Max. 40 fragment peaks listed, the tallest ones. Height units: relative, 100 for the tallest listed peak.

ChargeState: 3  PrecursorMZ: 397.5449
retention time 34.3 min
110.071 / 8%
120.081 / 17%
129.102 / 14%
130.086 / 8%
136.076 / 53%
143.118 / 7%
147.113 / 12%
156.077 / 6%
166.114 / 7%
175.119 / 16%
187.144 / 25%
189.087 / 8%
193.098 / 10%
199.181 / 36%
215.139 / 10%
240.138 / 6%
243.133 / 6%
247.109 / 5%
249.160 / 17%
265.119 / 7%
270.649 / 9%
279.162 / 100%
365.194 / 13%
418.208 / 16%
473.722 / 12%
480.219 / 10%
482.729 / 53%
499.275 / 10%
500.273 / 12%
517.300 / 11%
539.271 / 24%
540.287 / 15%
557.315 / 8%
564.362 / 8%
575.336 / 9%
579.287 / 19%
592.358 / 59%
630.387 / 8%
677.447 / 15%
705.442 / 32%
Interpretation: LIEYDPERR
Confidence: 0.99
Molecular formula: C52H83N15O17
Precursor error: +3.1 ppm
From protein: H/ACA ribonucleoprotein complex subunit DKC1 (dkc1, F1Q749)
Residues the ladder does not order: Y4-D5, P6-E7
Fragment ions:
110.071 / 8% = unassigned
120.081 / 17% = unassigned
129.102 / 14% = unassigned
130.086 / 8% = unassigned
136.076 / 53% = imm. Y
143.118 / 7% = unassigned
147.113 / 12% = unassigned
156.077 / 6% = unassigned
166.114 / 7% = y2^2+
175.119 / 16% = y1
187.144 / 25% = unassigned
189.087 / 8% = unassigned
193.098 / 10% = unassigned
199.181 / 36% = a2
215.139 / 10% = IE-CO internal
240.138 / 6% = unassigned
243.133 / 6% = IE internal
247.109 / 5% = unassigned
249.160 / 17% = unassigned
265.119 / 7% = unassigned
270.649 / 9% = y4-NH3^2+
279.162 / 100% = y4^2+
365.194 / 13% = unassigned
418.208 / 16% = y6^2+
473.722 / 12% = y7-H2O^2+
480.219 / 10% = unassigned
482.729 / 53% = y7^2+
499.275 / 10% = unassigned
500.273 / 12% = unassigned
517.300 / 11% = unassigned
539.271 / 24% = y8^2+
540.287 / 15% = y4-NH3
557.315 / 8% = y4
564.362 / 8% = unassigned
575.336 / 9% = unassigned
579.287 / 19% = unassigned
592.358 / 59% = unassigned
630.387 / 8% = unassigned
677.447 / 15% = unassigned
705.442 / 32% = unassigned

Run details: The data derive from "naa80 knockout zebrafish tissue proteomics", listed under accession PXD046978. The sample under study is from Danio rerio. Zebrafish carrying CRISPR knockout alleles of naa80, the actin N-terminal acetyltransferase, were used to test whether Naa80 acetylates actins in vivo. Skeletal muscle, heart and gut from wild-type, heterozygous and homozygous (two allele) adult fish were analysed by shotgun proteomics to read actin N-terminal acetylation status. Recorded for this sample: material: gut; genotype: wild type. The proteins were cleaved with trypsin. Instrument: Orbitrap Exploris 480, HCD.